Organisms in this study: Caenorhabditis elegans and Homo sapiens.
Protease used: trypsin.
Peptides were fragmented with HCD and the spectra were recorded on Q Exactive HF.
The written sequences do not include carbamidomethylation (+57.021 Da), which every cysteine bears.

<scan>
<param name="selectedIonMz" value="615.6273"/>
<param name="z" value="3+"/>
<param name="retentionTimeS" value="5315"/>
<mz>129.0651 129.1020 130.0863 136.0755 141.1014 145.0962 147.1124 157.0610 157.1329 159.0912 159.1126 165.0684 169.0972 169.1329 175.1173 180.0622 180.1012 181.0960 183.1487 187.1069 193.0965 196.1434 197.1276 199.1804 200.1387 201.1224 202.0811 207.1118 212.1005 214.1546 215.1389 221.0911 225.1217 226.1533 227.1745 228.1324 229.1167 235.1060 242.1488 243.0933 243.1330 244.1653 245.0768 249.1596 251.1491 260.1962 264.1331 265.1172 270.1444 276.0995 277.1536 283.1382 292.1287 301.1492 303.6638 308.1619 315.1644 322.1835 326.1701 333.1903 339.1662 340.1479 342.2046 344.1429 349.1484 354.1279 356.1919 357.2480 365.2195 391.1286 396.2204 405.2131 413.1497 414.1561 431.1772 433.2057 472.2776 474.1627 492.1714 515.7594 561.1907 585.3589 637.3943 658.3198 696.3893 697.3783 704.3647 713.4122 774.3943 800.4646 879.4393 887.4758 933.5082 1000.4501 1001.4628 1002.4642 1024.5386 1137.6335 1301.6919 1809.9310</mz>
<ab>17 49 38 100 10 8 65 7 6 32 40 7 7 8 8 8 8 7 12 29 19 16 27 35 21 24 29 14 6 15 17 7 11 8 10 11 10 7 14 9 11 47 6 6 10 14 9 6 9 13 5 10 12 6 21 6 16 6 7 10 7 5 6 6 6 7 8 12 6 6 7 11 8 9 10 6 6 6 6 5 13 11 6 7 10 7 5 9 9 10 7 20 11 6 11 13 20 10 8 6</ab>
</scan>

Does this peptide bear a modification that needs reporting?
Yes. To report: oxidation on M1.

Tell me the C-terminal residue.
Residue: lysine (K).

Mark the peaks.
147.1124: y1, 244.1653: y2, 357.2480: y3, 472.2776: y4, 585.3589: y5, 713.4122: y6, 933.5082: y8, 276.0995: b2, 391.1286: b3, 492.1714: b4, 129.1020: y1-H2O, 130.0863: y1-NH3, 226.1533: y2-H2O, 228.1324: y4-NH3^2+, 696.3893: y6-NH3, 212.1005: b2-CH4SO, 474.1627: b4-H2O, 561.1907: b5-H2O, 292.1287: internal-SFG, 326.1701: internal-DLP, 349.1484: internal-GYQ, 405.2131: internal-YQL, 136.0755: imm(Y)

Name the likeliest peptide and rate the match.
M(+15.99)QDTSVSFGYQLDLPK (0.99)

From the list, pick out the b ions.
b2, b3 and b4.

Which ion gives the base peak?
That peak, m/z 136.0755, is imm(Y): the immonium ion of tyrosine.

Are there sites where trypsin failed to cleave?
No, none.

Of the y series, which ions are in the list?
y1, y2, y3, y4, y5, y6 and y8.